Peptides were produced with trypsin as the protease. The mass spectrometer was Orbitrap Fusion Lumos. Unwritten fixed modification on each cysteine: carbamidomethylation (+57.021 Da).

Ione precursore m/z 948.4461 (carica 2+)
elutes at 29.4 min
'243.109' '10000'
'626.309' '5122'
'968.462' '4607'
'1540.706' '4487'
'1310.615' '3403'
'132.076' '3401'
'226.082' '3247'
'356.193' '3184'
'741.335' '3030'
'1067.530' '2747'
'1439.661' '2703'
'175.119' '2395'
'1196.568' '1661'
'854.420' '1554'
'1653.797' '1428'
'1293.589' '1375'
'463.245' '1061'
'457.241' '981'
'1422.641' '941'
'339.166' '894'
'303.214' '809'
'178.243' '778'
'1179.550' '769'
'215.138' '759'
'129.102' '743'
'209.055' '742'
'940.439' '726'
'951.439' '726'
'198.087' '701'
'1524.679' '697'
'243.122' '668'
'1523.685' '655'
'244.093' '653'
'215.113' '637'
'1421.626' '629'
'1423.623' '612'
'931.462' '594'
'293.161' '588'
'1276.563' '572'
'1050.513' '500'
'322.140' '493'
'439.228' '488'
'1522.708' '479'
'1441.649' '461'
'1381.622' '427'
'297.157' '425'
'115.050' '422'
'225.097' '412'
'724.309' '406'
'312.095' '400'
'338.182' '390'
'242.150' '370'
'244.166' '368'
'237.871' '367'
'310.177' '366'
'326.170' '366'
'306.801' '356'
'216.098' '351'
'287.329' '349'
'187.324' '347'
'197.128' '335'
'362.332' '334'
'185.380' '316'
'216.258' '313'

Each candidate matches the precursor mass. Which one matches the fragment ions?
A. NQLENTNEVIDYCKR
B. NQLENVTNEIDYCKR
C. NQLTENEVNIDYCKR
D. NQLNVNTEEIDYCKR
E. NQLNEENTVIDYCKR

NQLTENEVNIDYCKR, candidate C.

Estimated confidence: confident, 99%
Matched peaks:
| m/z | ion |
|---|---|
| 243.109 | b(2) |
| 626.309 | y(4) |
| 968.462 | y(7) |
| 1540.706 | y(12) |
| 1310.615 | y(10) |
| 226.082 | b(2)-NH3 |
| 356.193 | b(3) |
| 741.335 | y(5) |
| 1067.530 | y(8) |
| 1439.661 | y(11) |
| 175.119 | y(1) |
| 1196.568 | y(9) |
| 854.420 | y(6) |
| 1653.797 | y(13) |
| 1293.589 | y(10)-NH3 |
| 463.245 | y(3) |
| 457.241 | b(4) |
| 1422.641 | y(11)-NH3 |
| 339.166 | b(3)-NH3 |
| 303.214 | y(2) |
| 1179.550 | y(9)-NH3 |
| 215.138 | LT internal |
| 951.439 | y(7)-NH3 |
| 1524.679 | y(12)-NH3 M+1 |
| 1523.685 | y(12)-NH3 |
| 244.093 | EN internal |
| 215.113 | a(2) |
| 1050.513 | y(8)-NH3 |
| 439.228 | b(4)-H2O |
| 1522.708 | y(12)-H2O |
| 225.097 | b(2)-H2O |
| 724.309 | y(5)-NH3 |
| 338.182 | b(3)-H2O |
| 242.150 | QL internal |
| 216.098 | EN-CO internal |
| 197.128 | LT-H2O internal |